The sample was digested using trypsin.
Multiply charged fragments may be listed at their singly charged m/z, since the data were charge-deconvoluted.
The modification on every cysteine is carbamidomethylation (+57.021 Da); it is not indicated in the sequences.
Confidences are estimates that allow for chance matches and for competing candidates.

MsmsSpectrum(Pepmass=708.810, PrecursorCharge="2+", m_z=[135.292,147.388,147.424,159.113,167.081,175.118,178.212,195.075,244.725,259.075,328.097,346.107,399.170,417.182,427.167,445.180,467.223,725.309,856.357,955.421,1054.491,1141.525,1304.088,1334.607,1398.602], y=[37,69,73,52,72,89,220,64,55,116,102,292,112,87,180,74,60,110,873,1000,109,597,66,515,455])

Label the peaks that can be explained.
- 175.118: y1 +R
- 467.223: y3 +YE
- 725.309: y5 +EE
- 856.357: y6 +M
- 955.421: y7 +V
- 1054.491: y8 +V
- 1141.525: y9 +S
- 259.075: b2-NH3
- 346.107: b3-NH3
- 445.180: b4-NH3

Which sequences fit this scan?
QM[Oxidation]SVVMEEYER [0.99]

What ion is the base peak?
m/z 955.421 is identified as y7, representing the last 7 residues (VMEEYER), charge 1+.